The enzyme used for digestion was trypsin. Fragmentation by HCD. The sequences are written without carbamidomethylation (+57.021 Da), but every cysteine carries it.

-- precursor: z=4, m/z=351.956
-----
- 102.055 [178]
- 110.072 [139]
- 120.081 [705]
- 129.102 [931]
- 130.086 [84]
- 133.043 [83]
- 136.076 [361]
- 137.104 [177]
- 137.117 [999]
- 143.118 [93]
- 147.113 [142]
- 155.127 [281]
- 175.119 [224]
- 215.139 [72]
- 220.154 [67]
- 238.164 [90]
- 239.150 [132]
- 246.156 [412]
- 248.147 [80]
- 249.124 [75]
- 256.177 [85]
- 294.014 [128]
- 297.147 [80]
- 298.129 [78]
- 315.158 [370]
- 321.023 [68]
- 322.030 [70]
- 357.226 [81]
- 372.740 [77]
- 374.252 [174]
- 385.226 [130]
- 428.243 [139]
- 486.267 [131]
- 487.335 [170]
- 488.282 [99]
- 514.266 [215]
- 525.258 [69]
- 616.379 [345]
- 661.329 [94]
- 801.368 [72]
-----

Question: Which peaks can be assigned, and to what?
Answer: y1 = 175.119 | y2 = 246.156 | y3 = 374.252 | y4 = 487.335 | y5 = 616.379 | y6++ = 372.740 | b2 = 256.177 | b4 = 514.266 | b5 = 661.329 | b2-H2O = 238.164 | b2-NH3 = 239.150 | b2-NH3++ = 120.081 | b4-NH3++ = 249.124 | a3 = 357.226 | a4 = 486.267 | imm E = 102.055

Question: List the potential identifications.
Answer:
  VREEFKELKAR - very high